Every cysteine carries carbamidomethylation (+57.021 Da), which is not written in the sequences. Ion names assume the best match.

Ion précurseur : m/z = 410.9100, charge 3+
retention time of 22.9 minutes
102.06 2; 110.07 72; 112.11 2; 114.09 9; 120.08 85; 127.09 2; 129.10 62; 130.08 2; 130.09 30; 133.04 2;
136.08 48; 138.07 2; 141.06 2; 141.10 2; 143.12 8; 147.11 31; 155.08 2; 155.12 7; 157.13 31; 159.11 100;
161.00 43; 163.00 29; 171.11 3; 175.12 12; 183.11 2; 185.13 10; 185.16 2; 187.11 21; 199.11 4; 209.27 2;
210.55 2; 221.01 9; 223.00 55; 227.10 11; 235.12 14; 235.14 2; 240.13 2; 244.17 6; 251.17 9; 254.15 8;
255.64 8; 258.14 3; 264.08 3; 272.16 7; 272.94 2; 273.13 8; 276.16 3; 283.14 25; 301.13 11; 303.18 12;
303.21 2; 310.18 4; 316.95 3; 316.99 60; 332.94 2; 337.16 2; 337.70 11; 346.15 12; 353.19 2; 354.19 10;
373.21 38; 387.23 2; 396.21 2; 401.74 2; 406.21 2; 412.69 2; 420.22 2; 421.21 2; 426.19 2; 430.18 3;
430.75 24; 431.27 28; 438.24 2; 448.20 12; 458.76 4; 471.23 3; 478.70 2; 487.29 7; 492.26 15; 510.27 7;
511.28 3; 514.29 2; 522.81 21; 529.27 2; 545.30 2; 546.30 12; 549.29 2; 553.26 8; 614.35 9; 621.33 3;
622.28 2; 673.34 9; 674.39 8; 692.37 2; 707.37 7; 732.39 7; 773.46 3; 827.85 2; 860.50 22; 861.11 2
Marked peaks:
| m/z | ion |
|---|---|
| 159.11 | a2 |
| 129.10 | y1-H2O |
| 147.11 | y1 |
| 130.09 | y1-NH3 |
| 431.27 | y3 |
| 430.75 | y7^2+ |
| 860.50 | y7 |
| 187.11 | b2 |
| 522.81 | y9^2+ |
| 546.30 | y4 |
| 337.70 | y5^2+ |
| 674.39 | y5 |
| 254.15 | internal AIS-H2O |
| 272.16 | internal AIS |
| 487.29 | y8^2+ |
| 258.14 | b3 |
| 773.46 | y6 |
| 303.21 | y2 |
| 240.13 | b3-H2O |
| 387.23 | y6^2+ |
| 529.27 | y4-NH3 |
| 514.29 | y9-NH3^2+ |
Best candidate: SVAISVKDQRK
Reliability: firm
Elemental formula: C52H95N17O17
Mass error: -0.8 ppm
Share of listed intensity explained: 33%
Taxon: Homo sapiens
Residues whose order the peaks leave open: S1-V2

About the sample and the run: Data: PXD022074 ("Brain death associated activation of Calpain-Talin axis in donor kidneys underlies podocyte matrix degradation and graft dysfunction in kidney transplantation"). The sample is from Homo sapiens. Biopsies homogenised in RIPA with inhibitors; pools of five per outcome separated by SDS-PAGE, lanes cut into horizontal slices, in-gel reduction, alkylation and trypsin digestion; nano-UHPLC-MS/MS on Q Exactive HF, label-free. Experimental condition: run type: fraction series; material: kidney cortex biopsy, pooled; fraction: gel slice 06. Protease used: trypsin. Analysis was carried out on Q Exactive HF.